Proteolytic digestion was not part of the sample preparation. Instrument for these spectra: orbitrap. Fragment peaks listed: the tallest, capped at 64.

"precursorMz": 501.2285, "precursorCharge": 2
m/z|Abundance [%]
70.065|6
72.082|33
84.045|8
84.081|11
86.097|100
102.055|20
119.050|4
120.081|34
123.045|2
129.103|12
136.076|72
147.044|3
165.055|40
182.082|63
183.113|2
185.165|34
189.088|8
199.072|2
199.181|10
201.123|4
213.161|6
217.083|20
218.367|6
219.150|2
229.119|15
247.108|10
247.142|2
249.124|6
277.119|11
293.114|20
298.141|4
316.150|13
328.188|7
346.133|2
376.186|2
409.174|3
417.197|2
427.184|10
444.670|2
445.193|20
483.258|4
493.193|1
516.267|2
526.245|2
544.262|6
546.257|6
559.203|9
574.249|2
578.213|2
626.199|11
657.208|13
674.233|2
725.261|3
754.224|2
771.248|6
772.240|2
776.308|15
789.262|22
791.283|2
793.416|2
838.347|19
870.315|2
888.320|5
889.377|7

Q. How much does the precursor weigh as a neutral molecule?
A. 1000.442 Da, which is the difference m/z − 1.00728 multiplied by 2.

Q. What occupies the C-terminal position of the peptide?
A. Y = tyrosine.

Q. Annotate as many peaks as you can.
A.
182.08,y1
217.08,b2
316.15,b3
445.19,b4
544.26,b5
293.11,y2-H2O
199.07,b2-H2O
298.14,b3-H2O
427.18,b4-H2O
189.09,a2
417.20,a4
516.27,a5
328.19,int. VEV
376.19,int. EVF
72.08,imm(V)
84.05,imm(E-H2O)
102.06,imm(E)
120.08,imm(F)
136.08,imm(Y)

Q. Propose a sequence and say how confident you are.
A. {"SEVEVFEY": "99%"}

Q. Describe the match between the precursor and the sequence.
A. Calculated m/z 501.2267 implies an error of +3.5 ppm.

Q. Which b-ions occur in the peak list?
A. b2, b3, b4 and b5.